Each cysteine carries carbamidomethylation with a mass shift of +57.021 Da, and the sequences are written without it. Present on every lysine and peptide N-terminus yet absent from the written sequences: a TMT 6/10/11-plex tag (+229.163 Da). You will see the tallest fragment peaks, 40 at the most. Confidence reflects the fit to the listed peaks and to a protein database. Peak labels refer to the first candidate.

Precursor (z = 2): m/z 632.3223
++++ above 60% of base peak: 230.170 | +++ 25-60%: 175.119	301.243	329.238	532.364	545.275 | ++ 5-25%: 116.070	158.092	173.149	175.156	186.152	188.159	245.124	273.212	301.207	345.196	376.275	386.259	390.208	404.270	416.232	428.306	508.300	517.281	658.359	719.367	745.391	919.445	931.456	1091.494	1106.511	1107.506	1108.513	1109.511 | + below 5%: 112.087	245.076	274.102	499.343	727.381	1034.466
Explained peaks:
ion	m/z
y1	175.119
y4	390.208
y7	719.367
y9	919.445
b1	345.196
b2	416.232
b3	545.275
b4	658.359
b5	745.391
b7	931.456
y1-NH3	158.092
y2-NH3	245.124
b5-H2O	727.381
a3	517.281
SEG internal	274.102
immonium R-NH3	112.087
intact tag	230.170
Peptide: DAQ[Deamidated]ISEGASR [almost certain, 99%]
Calculated monoisotopic mass: 1262.6305 Da
Matched intensity: 55%
Cleavages seen: 8 of 9
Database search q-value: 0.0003
Taxon: Homo sapiens
Measured neutral mass: 1262.630 Da

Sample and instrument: Organism: Homo sapiens. Sample conditions: strain: HuCCT1; material: biliary tract cancer cells; extract: whole proteome. Peptides were produced with trypsin as the protease. MS/MS acquired on Q Exactive.